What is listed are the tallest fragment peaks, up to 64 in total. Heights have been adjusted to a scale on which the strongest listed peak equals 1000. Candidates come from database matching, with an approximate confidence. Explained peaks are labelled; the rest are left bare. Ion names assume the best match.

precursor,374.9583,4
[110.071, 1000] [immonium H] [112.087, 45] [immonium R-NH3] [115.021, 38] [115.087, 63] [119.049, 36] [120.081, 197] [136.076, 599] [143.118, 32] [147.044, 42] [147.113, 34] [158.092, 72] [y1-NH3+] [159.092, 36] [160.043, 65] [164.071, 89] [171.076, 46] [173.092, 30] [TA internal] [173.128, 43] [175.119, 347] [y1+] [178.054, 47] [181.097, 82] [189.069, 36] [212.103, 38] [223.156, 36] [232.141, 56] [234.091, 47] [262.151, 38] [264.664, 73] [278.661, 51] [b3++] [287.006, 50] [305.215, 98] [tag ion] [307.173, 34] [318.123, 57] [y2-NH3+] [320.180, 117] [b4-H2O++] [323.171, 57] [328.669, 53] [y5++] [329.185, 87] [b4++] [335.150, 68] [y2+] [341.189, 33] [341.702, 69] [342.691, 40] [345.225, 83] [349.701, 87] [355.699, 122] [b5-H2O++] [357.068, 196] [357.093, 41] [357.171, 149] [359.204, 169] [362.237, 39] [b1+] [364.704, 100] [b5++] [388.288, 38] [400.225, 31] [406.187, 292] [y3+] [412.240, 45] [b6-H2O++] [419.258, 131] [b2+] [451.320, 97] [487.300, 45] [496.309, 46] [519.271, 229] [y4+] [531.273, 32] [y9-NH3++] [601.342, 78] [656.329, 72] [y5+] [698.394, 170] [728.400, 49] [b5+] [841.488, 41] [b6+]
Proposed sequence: [TMTpro]-GGHTALHLAC[Carbamidomethyl]R - 99%
Monoisotopic mass: 1495.8003 Da
Species: Mus musculus
Neutral mass: 1495.804 Da
Order taken from the database: none

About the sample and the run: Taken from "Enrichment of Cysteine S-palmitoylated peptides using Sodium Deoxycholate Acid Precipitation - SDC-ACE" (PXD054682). The study's record names Acyrthosiphon pisum and Mus musculus. Sample details: material: tissue membrane protein fraction (pooled TMT mix of six tissues); tmt channels: kidney, heart, brain, liver, brown adipose tissue, white adipose tissue (2 replicates each), tissue mixture; extract: SDC-ACE enriched de-palmitoylated peptides; method: TMTpro labelling, high pH RP fractionation, Orbitrap Exploris 480, HCD; fraction: high pH fraction 04. Protease: trypsin. Fragmented using HCD.